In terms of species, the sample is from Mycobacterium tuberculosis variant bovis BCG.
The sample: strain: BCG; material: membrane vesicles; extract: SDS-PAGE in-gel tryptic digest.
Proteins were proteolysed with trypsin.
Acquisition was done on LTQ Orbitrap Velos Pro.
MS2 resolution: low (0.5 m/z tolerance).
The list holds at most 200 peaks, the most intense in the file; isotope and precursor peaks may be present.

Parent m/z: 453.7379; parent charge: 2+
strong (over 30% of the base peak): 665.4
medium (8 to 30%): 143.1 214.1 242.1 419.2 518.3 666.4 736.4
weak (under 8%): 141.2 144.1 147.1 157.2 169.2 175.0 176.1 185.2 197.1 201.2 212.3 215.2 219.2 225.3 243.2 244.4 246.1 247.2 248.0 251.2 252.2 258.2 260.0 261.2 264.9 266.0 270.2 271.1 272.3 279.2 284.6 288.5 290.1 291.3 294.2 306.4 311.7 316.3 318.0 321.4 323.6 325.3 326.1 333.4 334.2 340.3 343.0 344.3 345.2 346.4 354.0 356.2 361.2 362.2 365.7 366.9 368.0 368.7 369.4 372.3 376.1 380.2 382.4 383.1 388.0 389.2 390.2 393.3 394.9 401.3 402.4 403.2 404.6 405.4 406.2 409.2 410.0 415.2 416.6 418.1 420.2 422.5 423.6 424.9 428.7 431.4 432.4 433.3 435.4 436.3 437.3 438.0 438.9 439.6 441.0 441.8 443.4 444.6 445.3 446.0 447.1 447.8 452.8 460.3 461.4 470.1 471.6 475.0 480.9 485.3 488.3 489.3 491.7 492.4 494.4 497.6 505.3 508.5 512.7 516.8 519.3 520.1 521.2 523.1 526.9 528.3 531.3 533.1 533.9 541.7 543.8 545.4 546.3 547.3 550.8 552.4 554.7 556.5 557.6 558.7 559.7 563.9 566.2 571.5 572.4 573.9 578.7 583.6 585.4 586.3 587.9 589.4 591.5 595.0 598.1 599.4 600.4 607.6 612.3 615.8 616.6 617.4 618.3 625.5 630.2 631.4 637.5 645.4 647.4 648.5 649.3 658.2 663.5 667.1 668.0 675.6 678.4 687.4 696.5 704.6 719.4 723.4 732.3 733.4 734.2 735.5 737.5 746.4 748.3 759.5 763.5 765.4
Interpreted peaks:
290.1 y2
419.2 y3
518.3 y4
665.4 y5
736.4 y6
242.1 b2
389.2 b3
488.3 b4
143.1 a1
214.1 a2
390.2 b3 iso1
420.2 y3 iso1
489.3 b4 iso1
519.3 y4 iso1
666.4 y5 iso1
737.5 y6 iso1
Leading candidate: (cam)-LAFVEDR 0.85
Chemical formula: C40H63N11O13
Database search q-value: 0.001
Protein's organism: Mycobacterium tuberculosis
Precursor neutral mass: 905.461 Da